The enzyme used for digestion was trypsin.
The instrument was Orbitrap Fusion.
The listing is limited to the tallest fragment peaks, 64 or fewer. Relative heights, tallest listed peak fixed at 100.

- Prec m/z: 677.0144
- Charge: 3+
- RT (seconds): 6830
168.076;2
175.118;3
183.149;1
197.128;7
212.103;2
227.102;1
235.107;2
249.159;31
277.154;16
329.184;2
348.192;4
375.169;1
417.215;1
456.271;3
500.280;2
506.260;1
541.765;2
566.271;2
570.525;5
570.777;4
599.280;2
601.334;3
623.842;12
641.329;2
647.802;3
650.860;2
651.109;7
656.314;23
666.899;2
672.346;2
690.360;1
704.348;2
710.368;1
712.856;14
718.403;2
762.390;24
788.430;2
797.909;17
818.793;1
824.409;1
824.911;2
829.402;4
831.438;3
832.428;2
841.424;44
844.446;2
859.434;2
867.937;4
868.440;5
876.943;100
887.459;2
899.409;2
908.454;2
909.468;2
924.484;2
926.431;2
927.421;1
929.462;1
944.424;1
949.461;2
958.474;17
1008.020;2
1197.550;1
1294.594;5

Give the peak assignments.
175.118 (y1), 212.103 (int PGG), 235.107 (int YA), 249.159 (a2), 277.154 (b2), 329.184 (int ASAV), 348.192 (b3), 417.215 (b4-H2O), 506.260 (b5), 541.765 (y8-H2O²⁺), 599.280 (y10-NH3²⁺), 647.802 (y11-NH3²⁺), 656.314 (y11²⁺), 704.348 (y12-NH3²⁺), 712.856 (y12²⁺), 762.390 (y13²⁺), 797.909 (y14²⁺), 829.402 (y6), 841.424 (y15²⁺), 867.937 (y16-H2O²⁺), 868.440 (y16-H2O²⁺ 13C), 876.943 (y16²⁺), 944.424 (y7), 949.461 (y17-H2O²⁺), 958.474 (y17²⁺), 1197.550 (y10-NH3), 1294.594 (y11-NH3)

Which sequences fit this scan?
LYASAVLPGGRDYTFWGR, 0.99

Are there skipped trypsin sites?
Yes; the enzyme missed 1, after R11.

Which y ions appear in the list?
y1, y6, y7, y11, y12, y13, y14, y15, y16 and y17.

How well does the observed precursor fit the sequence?
The theoretical m/z is 677.0145, which gives an error of -0.2 ppm.

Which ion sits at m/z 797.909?
That peak, m/z 797.909, is y14²⁺: the last 14 residues (AVLPGGRDYTFWGR), charge 2+.